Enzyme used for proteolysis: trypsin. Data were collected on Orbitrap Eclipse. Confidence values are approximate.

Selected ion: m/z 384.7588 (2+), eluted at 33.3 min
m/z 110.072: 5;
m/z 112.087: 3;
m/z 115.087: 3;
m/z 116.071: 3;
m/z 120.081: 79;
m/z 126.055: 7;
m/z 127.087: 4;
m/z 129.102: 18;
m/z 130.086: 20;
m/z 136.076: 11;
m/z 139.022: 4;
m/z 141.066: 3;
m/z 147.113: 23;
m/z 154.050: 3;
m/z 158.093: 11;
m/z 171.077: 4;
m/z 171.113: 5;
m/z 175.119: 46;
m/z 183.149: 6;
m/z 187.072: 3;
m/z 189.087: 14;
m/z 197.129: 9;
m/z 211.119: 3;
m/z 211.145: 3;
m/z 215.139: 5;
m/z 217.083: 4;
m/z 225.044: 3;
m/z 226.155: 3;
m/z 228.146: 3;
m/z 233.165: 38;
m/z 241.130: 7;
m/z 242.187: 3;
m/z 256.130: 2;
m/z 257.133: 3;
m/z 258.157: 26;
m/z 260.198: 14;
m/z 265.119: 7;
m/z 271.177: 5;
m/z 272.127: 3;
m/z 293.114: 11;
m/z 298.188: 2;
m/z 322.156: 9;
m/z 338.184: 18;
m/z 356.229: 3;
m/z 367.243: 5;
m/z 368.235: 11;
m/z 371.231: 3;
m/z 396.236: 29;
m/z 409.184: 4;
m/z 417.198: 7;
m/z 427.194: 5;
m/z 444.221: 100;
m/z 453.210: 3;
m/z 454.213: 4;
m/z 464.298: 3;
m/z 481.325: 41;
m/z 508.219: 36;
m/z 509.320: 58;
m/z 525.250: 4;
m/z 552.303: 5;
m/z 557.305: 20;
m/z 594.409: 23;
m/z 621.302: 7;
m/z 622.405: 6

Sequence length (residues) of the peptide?
Peptide length = 7 residues.

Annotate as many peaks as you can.
112.087 [imm(R-NH3)] | 129.102 [y1-H2O] | 130.086 [y1-NH3] | 147.113 [y1] | 211.119 [b2-NH3] | 228.146 [b2] | 242.187 [y2-H2O] | 260.198 [y2] | 396.236 [b4] | 481.325 [a5] | 509.320 [b5] | 594.409 [a6] | 622.405 [b6]

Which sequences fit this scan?
- RAPALIK: 85%
- another sequence or form: 15%

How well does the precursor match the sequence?
The theoretical m/z is 384.7582, which gives an error of +1.7 ppm.